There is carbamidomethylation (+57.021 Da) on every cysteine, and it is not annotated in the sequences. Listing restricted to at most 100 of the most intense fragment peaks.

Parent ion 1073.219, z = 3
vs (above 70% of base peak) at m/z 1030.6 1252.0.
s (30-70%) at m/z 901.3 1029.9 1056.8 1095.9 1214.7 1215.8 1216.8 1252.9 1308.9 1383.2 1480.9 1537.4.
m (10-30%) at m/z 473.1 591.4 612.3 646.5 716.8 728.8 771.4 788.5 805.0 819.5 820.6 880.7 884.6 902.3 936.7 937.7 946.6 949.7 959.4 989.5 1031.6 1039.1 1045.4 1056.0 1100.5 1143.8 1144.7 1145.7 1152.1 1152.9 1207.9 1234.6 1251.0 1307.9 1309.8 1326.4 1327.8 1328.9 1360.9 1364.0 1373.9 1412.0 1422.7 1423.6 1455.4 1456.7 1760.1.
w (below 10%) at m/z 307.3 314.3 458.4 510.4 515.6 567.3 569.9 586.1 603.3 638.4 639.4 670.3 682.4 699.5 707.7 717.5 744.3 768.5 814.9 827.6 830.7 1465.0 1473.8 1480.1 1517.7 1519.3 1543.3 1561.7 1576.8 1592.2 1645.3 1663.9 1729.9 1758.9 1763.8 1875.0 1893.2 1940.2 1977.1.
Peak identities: 682.4 (y6), 819.5 (y7), 1143.8 (y10), 1214.7 (y11), 728.8 (y14 2+), 1758.9 (y17), 1152.1 (y22 2+), 768.5 (y22 3+), 1215.8 (y23 2+), 1307.9 (y25 2+), 1480.1 (y28 2+), 717.5 (b6), 788.5 (b7), 458.4 (b4-H2O), 699.5 (b6-H2O), 1327.8 (y12 or b12-NH3), 820.6 (y7 13C), 1144.7 (y10 13C)
Proposed peptide: MKDTQLAQITLTDDSTGAIANPIHLSTAYK
How sure: 99%
Mods: none
Molecular formula: C139H229N37O48S
Monoisotopic mass: 3216.6336 Da
Share of listed intensity explained: 19%
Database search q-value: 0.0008
Protein's organism: Staphylococcus aureus
Precursor neutral mass: 3216.635 Da

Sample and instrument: Species sampled: Staphylococcus aureus subsp. aureus str. Newman. Recorded for this sample: strain: Newman; material: cells; medium: chemically defined medium without methionine; treatment: methionine addition after methionine deprivation; dose: 10 mM methionine. The digestion used trypsin. Fragments were measured at unit resolution, so match them within 0.5 m/z.